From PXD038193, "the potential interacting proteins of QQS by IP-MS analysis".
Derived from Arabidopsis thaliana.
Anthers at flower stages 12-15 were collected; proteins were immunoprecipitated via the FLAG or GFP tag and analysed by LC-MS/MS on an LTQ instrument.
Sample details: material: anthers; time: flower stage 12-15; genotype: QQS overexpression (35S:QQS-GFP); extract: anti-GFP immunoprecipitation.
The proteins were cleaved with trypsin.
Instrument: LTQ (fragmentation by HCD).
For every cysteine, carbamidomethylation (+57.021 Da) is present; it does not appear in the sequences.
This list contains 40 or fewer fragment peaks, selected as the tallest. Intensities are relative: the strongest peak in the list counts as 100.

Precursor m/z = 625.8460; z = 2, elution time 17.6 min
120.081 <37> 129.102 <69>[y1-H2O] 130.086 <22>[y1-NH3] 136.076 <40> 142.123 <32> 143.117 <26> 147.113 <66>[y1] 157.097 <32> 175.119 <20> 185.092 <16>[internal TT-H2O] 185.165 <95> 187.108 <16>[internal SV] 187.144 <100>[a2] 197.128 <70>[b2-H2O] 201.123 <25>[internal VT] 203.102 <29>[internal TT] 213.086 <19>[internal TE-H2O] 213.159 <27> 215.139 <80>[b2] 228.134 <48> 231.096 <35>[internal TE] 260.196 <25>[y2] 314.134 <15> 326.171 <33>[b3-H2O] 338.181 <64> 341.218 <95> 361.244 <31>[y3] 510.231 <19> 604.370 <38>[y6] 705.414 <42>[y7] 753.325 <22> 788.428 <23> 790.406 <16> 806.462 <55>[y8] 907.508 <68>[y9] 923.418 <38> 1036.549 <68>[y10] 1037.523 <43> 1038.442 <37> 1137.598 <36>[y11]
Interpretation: ITETTTGSVTLK (very strong, 99%)
Mods: none; Formula: C53H95N13O21